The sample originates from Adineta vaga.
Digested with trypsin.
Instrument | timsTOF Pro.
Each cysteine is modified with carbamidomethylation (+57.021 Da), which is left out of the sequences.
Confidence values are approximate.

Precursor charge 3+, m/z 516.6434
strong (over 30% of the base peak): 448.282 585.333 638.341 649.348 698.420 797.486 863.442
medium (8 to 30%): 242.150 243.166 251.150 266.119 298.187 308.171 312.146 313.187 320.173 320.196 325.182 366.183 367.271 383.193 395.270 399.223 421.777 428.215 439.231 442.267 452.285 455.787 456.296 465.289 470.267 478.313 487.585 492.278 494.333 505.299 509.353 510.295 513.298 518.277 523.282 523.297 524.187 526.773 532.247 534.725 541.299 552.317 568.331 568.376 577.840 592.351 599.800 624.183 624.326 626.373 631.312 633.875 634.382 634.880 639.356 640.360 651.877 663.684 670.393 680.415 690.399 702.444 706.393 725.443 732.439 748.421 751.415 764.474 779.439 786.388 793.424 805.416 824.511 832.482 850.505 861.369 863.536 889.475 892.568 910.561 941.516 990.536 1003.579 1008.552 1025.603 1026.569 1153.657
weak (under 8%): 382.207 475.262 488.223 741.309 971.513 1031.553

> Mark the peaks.
448.282 y(4)
585.333 y(5)
698.420 y(6)
797.486 y(7)
910.561 y(8)
455.787 y(8)^2+
1025.603 y(9)
513.298 y(9)^2+
1153.657 y(11)
633.875 y(12)^2+
395.270 b(4)
452.285 b(5)
638.341 b(7)
850.505 b(9)
680.415 y(6)-18
892.568 y(8)-18
1008.552 y(9)-17
568.331 y(11)-18^2+
832.482 b(9)-18
367.271 a(4)
242.150 internal ALG
313.187 internal ALGA
399.223 internal ADLV
439.231 internal HSLT

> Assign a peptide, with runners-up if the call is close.
PLALGADLVLHSLTK, 0.99

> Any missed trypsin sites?
It has none.

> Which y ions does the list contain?
y4, y5, y6, y7, y8, y9, y11 and y12.